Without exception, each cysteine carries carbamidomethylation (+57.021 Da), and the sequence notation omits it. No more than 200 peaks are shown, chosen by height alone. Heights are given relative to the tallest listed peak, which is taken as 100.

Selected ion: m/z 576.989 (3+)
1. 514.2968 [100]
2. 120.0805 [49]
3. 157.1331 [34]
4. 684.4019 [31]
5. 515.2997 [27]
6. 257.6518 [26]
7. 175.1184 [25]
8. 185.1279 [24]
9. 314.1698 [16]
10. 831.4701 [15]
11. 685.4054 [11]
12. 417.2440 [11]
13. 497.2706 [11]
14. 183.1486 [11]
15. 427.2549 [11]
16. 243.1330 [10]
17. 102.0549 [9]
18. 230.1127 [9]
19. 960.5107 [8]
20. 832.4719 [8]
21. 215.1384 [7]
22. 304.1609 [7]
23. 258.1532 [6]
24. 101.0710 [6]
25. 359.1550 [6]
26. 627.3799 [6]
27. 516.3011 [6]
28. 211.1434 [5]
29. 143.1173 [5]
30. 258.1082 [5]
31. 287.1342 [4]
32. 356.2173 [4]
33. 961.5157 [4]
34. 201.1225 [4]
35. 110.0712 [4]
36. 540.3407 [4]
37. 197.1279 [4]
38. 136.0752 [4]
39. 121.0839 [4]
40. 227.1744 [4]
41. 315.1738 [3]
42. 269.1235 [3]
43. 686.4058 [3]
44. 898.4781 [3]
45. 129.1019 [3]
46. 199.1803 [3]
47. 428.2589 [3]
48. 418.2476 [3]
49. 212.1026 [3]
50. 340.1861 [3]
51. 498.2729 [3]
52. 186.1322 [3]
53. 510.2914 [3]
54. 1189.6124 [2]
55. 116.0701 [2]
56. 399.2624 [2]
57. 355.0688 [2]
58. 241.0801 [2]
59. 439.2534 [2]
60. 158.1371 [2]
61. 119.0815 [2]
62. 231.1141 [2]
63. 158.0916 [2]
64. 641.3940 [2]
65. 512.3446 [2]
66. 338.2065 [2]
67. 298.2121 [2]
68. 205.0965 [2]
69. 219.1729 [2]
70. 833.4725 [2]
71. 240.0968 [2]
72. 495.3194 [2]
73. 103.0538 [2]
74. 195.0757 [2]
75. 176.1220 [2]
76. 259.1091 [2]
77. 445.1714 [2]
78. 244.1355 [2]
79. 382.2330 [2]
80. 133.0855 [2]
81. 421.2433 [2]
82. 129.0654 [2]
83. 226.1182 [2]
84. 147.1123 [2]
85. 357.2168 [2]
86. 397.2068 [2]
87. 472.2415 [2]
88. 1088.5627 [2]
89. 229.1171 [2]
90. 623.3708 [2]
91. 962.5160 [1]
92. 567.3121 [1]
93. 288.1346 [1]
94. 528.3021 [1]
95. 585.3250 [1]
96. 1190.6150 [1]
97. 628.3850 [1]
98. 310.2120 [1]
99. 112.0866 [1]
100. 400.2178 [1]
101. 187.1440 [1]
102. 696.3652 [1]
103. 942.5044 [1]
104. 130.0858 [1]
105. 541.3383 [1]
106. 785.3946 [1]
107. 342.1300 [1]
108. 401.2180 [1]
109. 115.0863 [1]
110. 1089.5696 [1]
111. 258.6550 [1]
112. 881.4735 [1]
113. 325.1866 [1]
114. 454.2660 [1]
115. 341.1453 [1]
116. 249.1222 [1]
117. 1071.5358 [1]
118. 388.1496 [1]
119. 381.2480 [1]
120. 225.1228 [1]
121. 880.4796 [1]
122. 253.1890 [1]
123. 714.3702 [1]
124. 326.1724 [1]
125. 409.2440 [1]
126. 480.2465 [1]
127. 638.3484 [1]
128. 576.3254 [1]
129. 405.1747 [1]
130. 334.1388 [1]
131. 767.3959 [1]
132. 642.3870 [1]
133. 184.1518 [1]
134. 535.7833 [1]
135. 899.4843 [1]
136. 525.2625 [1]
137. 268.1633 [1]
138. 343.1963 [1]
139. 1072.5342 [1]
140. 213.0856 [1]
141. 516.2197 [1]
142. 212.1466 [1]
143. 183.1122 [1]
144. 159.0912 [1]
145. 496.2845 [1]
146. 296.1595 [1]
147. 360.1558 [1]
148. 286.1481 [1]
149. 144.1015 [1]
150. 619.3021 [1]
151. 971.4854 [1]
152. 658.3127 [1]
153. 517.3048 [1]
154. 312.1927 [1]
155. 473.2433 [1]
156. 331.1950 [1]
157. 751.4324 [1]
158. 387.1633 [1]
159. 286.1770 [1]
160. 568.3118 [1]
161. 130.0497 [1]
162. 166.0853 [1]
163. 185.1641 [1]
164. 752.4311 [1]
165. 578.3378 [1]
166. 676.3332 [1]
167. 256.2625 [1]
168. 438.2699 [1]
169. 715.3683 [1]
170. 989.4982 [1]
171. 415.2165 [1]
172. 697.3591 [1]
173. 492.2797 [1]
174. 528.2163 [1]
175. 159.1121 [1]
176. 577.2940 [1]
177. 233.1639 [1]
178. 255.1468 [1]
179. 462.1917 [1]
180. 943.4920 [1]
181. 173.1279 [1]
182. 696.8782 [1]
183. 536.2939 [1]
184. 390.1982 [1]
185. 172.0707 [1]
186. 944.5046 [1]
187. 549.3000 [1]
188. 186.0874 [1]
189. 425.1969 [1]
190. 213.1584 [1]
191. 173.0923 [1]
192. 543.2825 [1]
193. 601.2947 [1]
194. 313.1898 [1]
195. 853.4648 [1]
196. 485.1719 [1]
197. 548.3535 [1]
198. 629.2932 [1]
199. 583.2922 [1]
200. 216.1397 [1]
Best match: ALELLTQEFGIPIER 99%
Elemental formula: C79H129N19O24
Calculated mass: 1727.9458 Da
Explained intensity: 83%
Bonds covered: 13 of 14
Species: Homo sapiens
Precursor neutral mass: 1727.945 Da
Residues whose order the peaks leave open: A1-L2
Matched peaks: y4 (514.2968) | immonium F (120.0805) | a2 (157.1331) | y6 (684.4019) | y4 isotope (515.2997) | y4++ (257.6518) | y1 (175.1184) | b2 (185.1279) | b3 (314.1698) | y7 (831.4701) | y6 isotope (685.4054) | y3 (417.2440) | y4-NH3 (497.2706) | int(IP-CO) (183.1486) | b4 (427.2549) | int(LE) (243.1330) | immonium E (102.0549) | int(TQ) (230.1127) | y8 (960.5107) | y7 isotope (832.4719) | int(LT) (215.1384) | y2 (304.1609) | y4++ isotope (258.1532) | immonium Q (101.0710) | int(TQE) (359.1550) | y5 (627.3799) | y4 2nd isotope (516.3011) | int(IP) (211.1434) | int(QE) (258.1082) | y2-NH3 (287.1342) | int(LEL) (356.2173) | y8 isotope (961.5157) | b5 (540.3407) | int(LT-H2O) (197.1279) | immonium F isotope (121.0839) | int(LL) (227.1744) | b3 isotope (315.1738) | y6 2nd isotope (686.4058) | b8 (898.4781) | int(LL-CO) (199.1803) | b4 isotope (428.2589) | y3 isotope (418.2476) | int(TQ-H2O) (212.1026) | int(PIE) (340.1861) | y4-NH3 isotope (498.2729) | b2 isotope (186.1322) | y10 (1189.6124) | a2 isotope (158.1371) | int(TQ) isotope (231.1141) | y1-NH3 (158.0916) | a5 (512.3446) | int(LEL-H2O) (338.2065) | int(FG) (205.0965) | y7 2nd isotope (833.4725) | int(QE-H2O) (240.0968) | y1 isotope (176.1220) | int(QE) isotope (259.1091) | int(LE) isotope (244.1355) | y8-NH3++ (472.2415) | y9 (1088.5627) | b6-H2O (623.3708) | y8 2nd isotope (962.5160) | y2-NH3 isotope (288.1346) | y10 isotope (1190.6150) | y5 isotope (628.3850) | immonium R-NH3 (112.0866) | y3-NH3 (400.2178) | int(LT-CO) (187.1440) | y8-H2O (942.5044) | y9 isotope (1089.5696) | y4++ 2nd isotope (258.6550) | int(LTQ-H2O) (325.1866) | int(TQE-H2O) (341.1453) | y9-NH3 (1071.5358) | int(GIPI) (381.2480) | int(LE-H2O) (225.1228) | b8-H2O (880.4796) | b4-H2O (409.2440) | int(QEF) (405.1747) | int(EFG) (334.1388) | int(IP-CO) isotope (184.1518) | y9-H2O++ (535.7833) | b8 isotope (899.4843) | int(GIP) (268.1633) | int(LTQ) (343.1963) | y9-NH3 isotope (1072.5342) | int(IP) isotope (212.1466) | y4-H2O (496.2845) | b3-H2O (296.1595) | int(TQE) isotope (360.1558) | y2-H2O (286.1481) | y4 3rd isotope (517.3048) | b7-H2O (751.4324) | int(QEF-H2O) (387.1633) | a3 (286.1770) | b7-H2O isotope (752.4311) | y8-NH3 (943.4920) | int(LT) isotope (216.1397)

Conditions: The biological material was derived from Homo sapiens. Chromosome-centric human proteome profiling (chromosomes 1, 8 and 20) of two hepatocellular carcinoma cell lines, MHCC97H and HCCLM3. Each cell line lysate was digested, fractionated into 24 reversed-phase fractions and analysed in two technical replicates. Conditions of this sample: run type: fraction series; strain: HCCLM3; material: cells; health: hepatocellular carcinoma; method: Q Exactive, data-dependent LC-MS/MS. Fragmentation = HCD.